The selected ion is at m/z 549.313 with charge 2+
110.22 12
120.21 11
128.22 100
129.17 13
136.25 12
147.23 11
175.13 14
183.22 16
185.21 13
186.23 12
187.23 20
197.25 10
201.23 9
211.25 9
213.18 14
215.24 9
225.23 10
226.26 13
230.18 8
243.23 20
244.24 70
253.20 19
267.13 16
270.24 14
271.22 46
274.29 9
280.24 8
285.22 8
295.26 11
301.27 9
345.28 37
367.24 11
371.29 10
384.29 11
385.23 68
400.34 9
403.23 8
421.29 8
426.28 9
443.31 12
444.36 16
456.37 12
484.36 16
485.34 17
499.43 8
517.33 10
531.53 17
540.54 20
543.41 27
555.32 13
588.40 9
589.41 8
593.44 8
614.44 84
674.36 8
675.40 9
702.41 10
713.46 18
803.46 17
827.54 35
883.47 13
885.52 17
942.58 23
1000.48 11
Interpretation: [+42.0106]-LDNVAVVTPK (confidence 90%)
Chemical formula: C49H84N12O16; Calculated monoisotopic mass: 1096.6128 Da; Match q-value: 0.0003; Protein match: Putative tail sheath protein (SPN3US_0256, G5DEZ9); Protein positions: 632-641; Order not fixed by the main ion series: none
Matched peaks: a1 at 128.22; y1 at 147.23; y2-H2O at 226.26; a2 at 243.23; y2 at 244.24; b2-H2O at 253.20; b2 at 271.22; y3 at 345.28; b3-H2O at 367.24; b3 at 385.23; y4-H2O at 426.28; y4 at 444.36; a4 at 456.37; b4 at 484.36; prec-H2O 2+ at 540.54; y5 at 543.41; b5 at 555.32; y6 at 614.44; y7 at 713.46; y8 at 827.54; y9 at 942.58

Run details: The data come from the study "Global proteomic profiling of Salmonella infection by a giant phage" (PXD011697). Taxonomy: Salmonella phage SPN3US. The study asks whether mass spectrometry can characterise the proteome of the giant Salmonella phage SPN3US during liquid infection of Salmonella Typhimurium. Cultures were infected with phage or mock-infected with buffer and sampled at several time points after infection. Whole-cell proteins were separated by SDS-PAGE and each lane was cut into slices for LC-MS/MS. Sample conditions: material: cells; medium: M9CA medium with glucose. Enzyme used for proteolysis: trypsin. Mass spectrometer used: Orbitrap Fusion Lumos. Fragments were measured at unit resolution, so match them within 0.5 m/z.